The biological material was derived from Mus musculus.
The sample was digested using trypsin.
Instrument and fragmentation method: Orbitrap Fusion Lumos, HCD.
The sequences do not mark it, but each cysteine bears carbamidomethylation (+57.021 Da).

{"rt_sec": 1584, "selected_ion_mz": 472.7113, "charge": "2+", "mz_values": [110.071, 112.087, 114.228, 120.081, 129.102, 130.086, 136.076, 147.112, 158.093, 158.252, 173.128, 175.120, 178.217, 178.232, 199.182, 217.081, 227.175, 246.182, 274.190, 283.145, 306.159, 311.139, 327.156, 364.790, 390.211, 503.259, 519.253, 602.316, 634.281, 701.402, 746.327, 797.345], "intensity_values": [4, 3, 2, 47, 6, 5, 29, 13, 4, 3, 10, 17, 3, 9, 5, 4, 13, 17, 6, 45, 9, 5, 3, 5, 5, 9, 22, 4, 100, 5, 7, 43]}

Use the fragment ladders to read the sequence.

The precursor, m/z 472.7113 with charge state 2+, has neutral mass 943.408 Da.

Here is the y series, read from the C-terminus and starting from water plus a proton (19.018):
y1 175.120: +156.102 = R
y3 390.211: +215.091 = a mass that would fit N + T, or Q + S
y4 519.253: +129.042 = E
y5 634.281: +115.028 = D
y6 797.345: +163.064 = Y
Gap between the last y ion and the whole peptide (MH+): 147.07 = F

Combined: FYDE[gap 215.091]R. These steps give only the mass of each gap.

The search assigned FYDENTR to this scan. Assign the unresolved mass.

NT weighs 215.091, for the gap of 215.091.
Calculated mass 943.404 Da; observed 943.408 Da.

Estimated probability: 99%
Fragment matches: imm(R-NH3) at 112.087 | imm(F) at 120.081 | imm(Y) at 136.076 | y1-NH3 at 158.093 | y1 at 175.120 | a2 at 283.145 | b2 at 311.139 | y3 at 390.211 | y4 at 519.253 | y5 at 634.281 | y6 at 797.345